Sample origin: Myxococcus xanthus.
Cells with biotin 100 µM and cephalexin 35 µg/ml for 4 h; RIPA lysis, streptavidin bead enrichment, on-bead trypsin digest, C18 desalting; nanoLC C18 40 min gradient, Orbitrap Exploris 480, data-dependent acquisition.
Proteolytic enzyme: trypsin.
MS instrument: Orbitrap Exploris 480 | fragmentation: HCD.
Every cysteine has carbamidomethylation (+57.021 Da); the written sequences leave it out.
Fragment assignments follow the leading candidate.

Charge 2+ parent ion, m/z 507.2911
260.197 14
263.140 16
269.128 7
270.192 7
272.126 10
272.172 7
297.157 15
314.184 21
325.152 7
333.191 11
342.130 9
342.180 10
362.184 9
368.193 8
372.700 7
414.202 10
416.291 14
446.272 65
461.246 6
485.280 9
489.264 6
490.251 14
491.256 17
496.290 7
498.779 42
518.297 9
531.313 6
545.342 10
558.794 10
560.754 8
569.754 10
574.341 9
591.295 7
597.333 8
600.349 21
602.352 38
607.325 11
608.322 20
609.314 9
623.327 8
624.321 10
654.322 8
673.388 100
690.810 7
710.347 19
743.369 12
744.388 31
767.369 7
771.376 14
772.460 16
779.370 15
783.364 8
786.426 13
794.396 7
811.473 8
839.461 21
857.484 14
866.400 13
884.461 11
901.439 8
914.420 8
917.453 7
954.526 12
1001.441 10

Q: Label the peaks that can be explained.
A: y4 (518.297), y6 (744.388), y6++ (372.700), y7 (857.484), b2 (270.192), b4 (496.290), b5 (597.333), b7 (839.461), a7 (811.473), precursor-NH3++ (498.779)

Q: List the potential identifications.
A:
- RIPETLER 95%
Another precursor seems to contribute: AALEHSMEYSTQR/3 at m/z 508.24, with y4 (491.256), y5 (654.322), y6 (783.364), y8 (1001.441)